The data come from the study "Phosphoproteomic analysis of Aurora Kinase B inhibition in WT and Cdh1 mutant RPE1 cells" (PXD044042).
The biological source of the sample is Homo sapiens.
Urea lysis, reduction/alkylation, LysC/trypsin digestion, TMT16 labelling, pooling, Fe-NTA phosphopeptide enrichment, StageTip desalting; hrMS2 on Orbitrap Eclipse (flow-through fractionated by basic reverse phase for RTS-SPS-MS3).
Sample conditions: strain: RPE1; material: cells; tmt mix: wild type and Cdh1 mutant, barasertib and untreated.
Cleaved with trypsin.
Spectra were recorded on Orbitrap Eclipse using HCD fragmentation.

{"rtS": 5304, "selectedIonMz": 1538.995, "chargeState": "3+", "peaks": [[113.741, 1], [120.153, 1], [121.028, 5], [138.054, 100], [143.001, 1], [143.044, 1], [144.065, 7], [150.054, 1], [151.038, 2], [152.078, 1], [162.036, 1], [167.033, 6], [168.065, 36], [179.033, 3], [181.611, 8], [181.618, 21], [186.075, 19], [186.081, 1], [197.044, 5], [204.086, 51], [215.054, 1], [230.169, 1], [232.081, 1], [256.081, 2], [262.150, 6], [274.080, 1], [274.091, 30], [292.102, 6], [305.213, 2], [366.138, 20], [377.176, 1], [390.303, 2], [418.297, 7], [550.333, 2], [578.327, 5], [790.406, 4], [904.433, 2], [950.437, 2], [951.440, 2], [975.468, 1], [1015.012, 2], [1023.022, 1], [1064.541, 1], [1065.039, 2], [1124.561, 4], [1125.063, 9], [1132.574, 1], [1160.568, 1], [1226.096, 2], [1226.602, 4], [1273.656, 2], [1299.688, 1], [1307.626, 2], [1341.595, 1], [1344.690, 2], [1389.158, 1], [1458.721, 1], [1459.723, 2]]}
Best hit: (tmtpro)-LC(cam)PDC(cam)PLLAPLN(HexNAc5Hex6NeuAc2)DSR
Est. probability: 0.90
Elemental formula: C179[13C]7H305N29[15N]2O98S2
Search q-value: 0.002
Protein: Alpha-2-HS-glycoprotein (AHSG, P12763)
Observed mass: 4613.963 Da
Interpreted peaks: 262.150 y2, 377.176 y3, 418.297 b1, 578.327 b2, 790.406 b4, 950.437 b5, 1160.568 b7, 1273.656 b8, 1344.690 b9, 390.303 a1, 550.333 a2, 1132.574 a7, 138.054 ox HexNAc fragment, 144.065 ox HexNAc fragment, 168.065 ox HexNAc-2H2O, 186.075 ox HexNAc-H2O, 204.086 ox HexNAc, 274.091 ox NeuAc-H2O, 292.102 ox NeuAc, 366.138 ox HexHexNAc, 1023.022 Y0²⁺, 1124.561 Y1²⁺, 1226.096 Y2²⁺, 305.213 intact tag, 951.440 b5+i, 1125.063 Y1²⁺+i, 1226.602 Y2²⁺+i